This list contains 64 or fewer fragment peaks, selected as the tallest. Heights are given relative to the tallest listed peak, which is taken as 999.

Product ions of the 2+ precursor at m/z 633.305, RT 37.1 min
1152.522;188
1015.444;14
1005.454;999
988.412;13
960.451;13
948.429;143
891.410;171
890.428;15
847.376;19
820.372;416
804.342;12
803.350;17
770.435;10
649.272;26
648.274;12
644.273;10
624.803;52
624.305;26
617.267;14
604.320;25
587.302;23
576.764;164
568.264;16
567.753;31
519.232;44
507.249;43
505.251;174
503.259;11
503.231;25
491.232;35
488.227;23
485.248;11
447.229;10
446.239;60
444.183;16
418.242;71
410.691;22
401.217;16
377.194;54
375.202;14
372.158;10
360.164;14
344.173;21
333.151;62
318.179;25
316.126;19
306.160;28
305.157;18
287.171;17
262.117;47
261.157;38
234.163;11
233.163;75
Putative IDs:
1. IFGGAWEQAMR (confidence 0.99)
Modified residues: none; Theoretical neutral mass: 1264.6023 Da; Explained intensity: 86%; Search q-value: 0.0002; From protein: Portal protein (11, Q9B0B0); Position in protein: 367-377; Residues the ladder does not order: W6-E7, M10-R11
Labelled peaks: 306.16 (y_2) | 377.19 (y_3) | 505.25 (y_4) | 820.37 (y_6) | 410.69 (y_6++) | 891.41 (y_7) | 948.43 (y_8) | 1005.45 (y_9) | 503.23 (y_9++) | 1152.52 (y_10) | 576.76 (y_10++) | 261.16 (b_2) | 318.18 (b_3) | 375.20 (b_4) | 446.24 (b_5) | 960.45 (b_9) | 360.16 (y_3-NH3) | 488.23 (y_4-NH3) | 617.27 (y_5-NH3) | 803.35 (y_6-NH3) | 988.41 (y_9-NH3) | 567.75 (y_10-H2O++) | 233.16 (a_2) | 418.24 (a_5) | 624.31 (precursor-H2O++) | 262.12 (int FGG) | 316.13 (int WE) | 333.15 (int FGGA) | 444.18 (int WEQ)

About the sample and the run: Derived from Mycobacterium phage Bxb1. Proteins were subjected to digestion with trypsin. Acquisition was done on timsTOF Pro 2.